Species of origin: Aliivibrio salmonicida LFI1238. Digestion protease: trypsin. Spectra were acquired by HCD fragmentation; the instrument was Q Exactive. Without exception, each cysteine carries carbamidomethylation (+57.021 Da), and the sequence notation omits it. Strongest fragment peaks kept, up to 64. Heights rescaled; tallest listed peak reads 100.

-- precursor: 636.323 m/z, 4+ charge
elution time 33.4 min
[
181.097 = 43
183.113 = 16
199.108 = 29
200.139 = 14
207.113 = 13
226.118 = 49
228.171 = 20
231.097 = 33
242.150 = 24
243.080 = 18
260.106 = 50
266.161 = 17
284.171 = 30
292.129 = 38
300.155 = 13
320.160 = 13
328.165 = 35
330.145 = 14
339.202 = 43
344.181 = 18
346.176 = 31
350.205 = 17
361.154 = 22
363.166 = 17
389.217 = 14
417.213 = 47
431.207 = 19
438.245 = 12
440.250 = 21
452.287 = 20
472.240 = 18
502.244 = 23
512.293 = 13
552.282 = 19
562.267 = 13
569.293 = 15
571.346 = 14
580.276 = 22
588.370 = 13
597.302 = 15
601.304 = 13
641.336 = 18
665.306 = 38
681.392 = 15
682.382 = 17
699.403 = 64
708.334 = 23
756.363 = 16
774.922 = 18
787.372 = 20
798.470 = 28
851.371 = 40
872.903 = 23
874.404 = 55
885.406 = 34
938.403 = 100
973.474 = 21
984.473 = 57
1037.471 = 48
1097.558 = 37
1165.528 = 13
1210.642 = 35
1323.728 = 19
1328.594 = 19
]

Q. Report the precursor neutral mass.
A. 2541.263 Da, found by subtracting 1.00728 from the m/z and multiplying the difference by 4.

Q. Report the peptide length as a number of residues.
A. Number of residues: 22.

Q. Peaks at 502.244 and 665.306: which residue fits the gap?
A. The residue mass of tyrosine (Y) is 163.063, which matches the gap of 163.062.

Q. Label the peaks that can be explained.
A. 284.171: y2 +HK, 431.207: y3 +M[Oxidation], 502.244: y4 +A, 665.306: y5 +Y, 851.371: y7 +GE, 938.403: y8 +S, 1037.471: y9 +V, 1165.528: y10 +Q, 1328.594: y11 +Y, 872.903: y15^2, 228.171: b2 +VK, 571.346: b5 +TEL, 699.403: b6 +Q, 350.205: b6^2, 798.470: b7 +V, 266.161: y2-H2O, 438.245: y4-CH4SO, 787.372: y7-CH4SO, 874.404: y8-CH4SO, 973.474: y9-CH4SO, 440.250: b4-H2O, 681.392: b6-H2O, 682.382: b6-NH3, 320.160: internal TFA, 328.165: internal PTF-H2O, 344.181: internal TEL, 346.176: internal PTF, 363.166: internal AYQ, 417.213: internal PTFA, 472.240: internal TELQ, 580.276: internal PTFAY, 708.334: internal PTFAYQ

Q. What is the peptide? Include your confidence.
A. VKTELQVPTFAYQVSGEYAM[Oxidation]HK, 99%

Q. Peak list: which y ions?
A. y2, y3, y4, y5, y7, y8, y9, y10, y11 and y15.

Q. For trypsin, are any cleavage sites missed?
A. No cut occurred after K2, so the count is 1.